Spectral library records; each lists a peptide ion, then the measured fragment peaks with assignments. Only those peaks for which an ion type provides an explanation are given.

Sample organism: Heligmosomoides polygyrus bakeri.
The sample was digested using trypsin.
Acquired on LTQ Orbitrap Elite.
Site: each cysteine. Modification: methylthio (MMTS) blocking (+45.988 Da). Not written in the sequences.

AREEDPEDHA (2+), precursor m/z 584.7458
110.070,460 "imm H"
209.103,37 "y2-H2O"
211.119,68 "b2-NH3"
225.098,40 "internal DH-CO"
227.114,354 "y2"
253.093,62 "internal DH"
342.140,174 "y3"
479.188,59 "internal PEDH"
486.231,44 "b4"
540.223,363 "b9^2"
549.228,213 "y9^2"
568.236,534 "y5"
575.742,474 "parent-H2O^2"
601.257,1000 "b5"
683.262,25 "y6"
698.307,20 "b6"
799.358,43 "a7"
827.353,179 "b7"
942.378,779 "b8"
Conf.: 99%

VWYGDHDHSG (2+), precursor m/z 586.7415
110.070,68 "imm H"
136.075,163 "imm Y"
159.091,157 "imm W"
163.071,46 "y2"
258.160,468 "a2"
286.155,482 "b2"
300.131,101 "y3"
415.154,49 "y4"
425.142,34 "internal GDHD"
444.170,174 "y8^2"
537.207,221 "y9^2"
552.216,137 "y5"
706.254,67 "y7-H2O"
724.264,403 "y7"
869.314,148 "y8-H2O"
887.328,1000 "y8"
1073.407,120 "y9"
Conf.: 99%

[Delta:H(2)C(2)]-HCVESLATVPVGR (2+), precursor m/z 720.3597
110.071,107 "imm H"
136.086,421 "a1"
164.081,559 "b1"
175.119,78 "y1"
285.084,219 "a2"
313.079,1000 "b2"
384.153,154 "a3"
412.151,512 "b3"
428.262,604 "y4"
513.196,41 "a4"
527.331,116 "y5"
541.191,397 "b4"
610.218,106 "b5-H2O"
699.419,475 "y7"
711.357,408 "parent-H2O^2"
723.293,164 "b6-H2O"
741.311,125 "b6"
895.383,102 "b8-H2O"
899.533,491 "y9"
913.394,86 "b8"
994.451,178 "b9-H2O"
1010.568,27 "y10-H2O"
1012.457,111 "b9"
1028.575,618 "y10"
1127.643,798 "y11"
1276.641,521 "y12"
Conf.: 90%

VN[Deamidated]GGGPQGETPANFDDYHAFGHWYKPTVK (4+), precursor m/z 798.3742
120.083,65 "imm F"
147.111,68 "y1"
169.096,54 "internal PA"
187.073,63 "internal GE"
283.140,121 "internal GPQ"
386.167,43 "b5"
444.281,146 "y4"
461.264,54 "y7^2"
545.275,56 "y13^3"
572.372,49 "y5"
611.278,139 "b7"
667.359,61 "y11^2"
668.291,65 "b8"
670.989,124 "y16^3"
709.003,121 "y17^3"
765.032,1000 "y19^3"
773.602,83 "y28^4"
780.316,56 "b9-NH3"
817.418,120 "y13^2"
874.932,144 "y14^2"
880.378,188 "b10-H2O"
898.390,362 "b10"
921.524,66 "y7"
932.444,405 "y15^2"
935.771,139 "y24^3"
1005.976,318 "y16^2"
1031.135,43 "y28^3"
1053.991,70 "y17-H2O^2"
1062.999,472 "y17^2"
1066.482,97 "b12"
1089.507,50 "y18-H2O^2"
1098.516,285 "y18^2"
1138.533,131 "y19-NH3^2"
1147.042,633 "y19^2"
1180.525,67 "b13"
1197.564,96 "y20^2"
1290.604,82 "y22^2"
Conf.: 95%